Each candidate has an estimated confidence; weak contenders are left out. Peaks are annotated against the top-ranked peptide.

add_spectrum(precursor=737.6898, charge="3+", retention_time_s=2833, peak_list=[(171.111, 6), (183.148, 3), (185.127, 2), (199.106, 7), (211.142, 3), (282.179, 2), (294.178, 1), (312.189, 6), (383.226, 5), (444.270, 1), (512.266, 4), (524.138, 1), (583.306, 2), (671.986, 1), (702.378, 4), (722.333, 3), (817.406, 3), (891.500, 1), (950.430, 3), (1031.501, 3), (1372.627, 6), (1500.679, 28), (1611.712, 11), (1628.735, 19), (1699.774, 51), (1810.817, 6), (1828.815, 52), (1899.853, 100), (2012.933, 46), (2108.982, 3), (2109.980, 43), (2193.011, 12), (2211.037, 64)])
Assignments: 702.38: y5; 817.41: y6 +D; 1031.50: y8 +VD; 1372.63: y11 +PED; 722.33: y12++ +A; 1500.68: y13 +G; 1628.74: y14 +Q; 1699.77: y15 +A; 1828.82: y16 +E; 1899.85: y17 +A; 950.43: y17++; 2012.93: y18 +I; 2109.98: y19 +P; 199.11: b2 +TP; 312.19: b3 +I; 383.23: b4 +A; 512.27: b5 +E; 583.31: b6 +A; 1611.71: y14-NH3; 1810.82: y16-H2O; 294.18: b3-H2O; 171.11: a2; 2211.04: precursor; 183.15: PI-CO internal; 185.13: IA internal; 211.14: PI internal; 282.18: PIA internal
Possible peptides:
#1 TPIAEAQGAPEDVDDRRELE	secure, 99%
Mods: none | Precursor mass error: +1.1 ppm | Matched intensity: 96% | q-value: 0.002 | Order not shown by the fragments: P10-D12, V13-D14, R16-E20

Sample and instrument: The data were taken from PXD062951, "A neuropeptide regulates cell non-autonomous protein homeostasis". In terms of species, the sample is from Caenorhabditis elegans. The peptides were not produced by a protease digestion step. Acquisition instrument: Q Exactive.